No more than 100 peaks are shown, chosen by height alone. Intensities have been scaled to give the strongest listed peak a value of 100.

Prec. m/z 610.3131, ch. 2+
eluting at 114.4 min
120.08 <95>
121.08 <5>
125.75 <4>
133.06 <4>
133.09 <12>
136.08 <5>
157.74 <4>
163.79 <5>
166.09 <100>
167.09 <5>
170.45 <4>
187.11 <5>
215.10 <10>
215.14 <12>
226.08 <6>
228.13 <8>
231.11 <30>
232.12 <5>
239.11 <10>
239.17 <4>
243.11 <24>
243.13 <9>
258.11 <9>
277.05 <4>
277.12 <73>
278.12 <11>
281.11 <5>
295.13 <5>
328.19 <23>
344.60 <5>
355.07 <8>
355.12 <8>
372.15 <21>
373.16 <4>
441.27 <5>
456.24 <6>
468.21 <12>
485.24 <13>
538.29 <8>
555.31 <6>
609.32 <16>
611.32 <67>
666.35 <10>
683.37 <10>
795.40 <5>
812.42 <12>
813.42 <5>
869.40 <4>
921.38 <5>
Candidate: VDLLNQEIEF (prob. 99%)
Calculated mass: 1218.6132 Da
Precursor mass error: -1.3 ppm
Explained intensity: 68%
From protein: Keratin, type II cytoskeletal 2 epidermal (KRT2, P35908)
Residues: 303-312
Organism: Homo sapiens
Specificity: one end was not made by the enzyme
Interpreted peaks: 120.08 imm(F), 121.08 imm(F) iso1, 166.09 y1, 167.09 y1 iso1, 187.11 a2, 215.10 b2, 215.14 EI-CO internal, 228.13 LN internal, 243.11 NQ internal, 243.13 EI internal, 258.11 QE internal, 277.12 y2-H2O, 278.12 y2-H2O iso1, 295.13 y2, 328.19 b3, 372.15 NQE internal, 373.16 NQE internal iso1, 441.27 b4, 456.24 DLLN internal, 485.24 LNQE internal, 538.29 b5-NH3, 555.31 b5, 666.35 b6-NH3, 683.37 b6, 812.42 b7, 813.42 b7 iso1

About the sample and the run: Source organism: Homo sapiens. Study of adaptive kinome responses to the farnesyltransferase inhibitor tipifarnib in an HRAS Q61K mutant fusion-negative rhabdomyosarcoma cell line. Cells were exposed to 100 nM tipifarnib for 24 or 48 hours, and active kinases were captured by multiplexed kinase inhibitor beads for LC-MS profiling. Experimental condition: strain: SMS-CTR; material: rhabdomyosarcoma cell line; genotype: HRAS Q61K mutant; extract: multiplexed kinase inhibitor bead enrichment. Cleaved with trypsin. These are HCD spectra acquired on Q Exactive HF.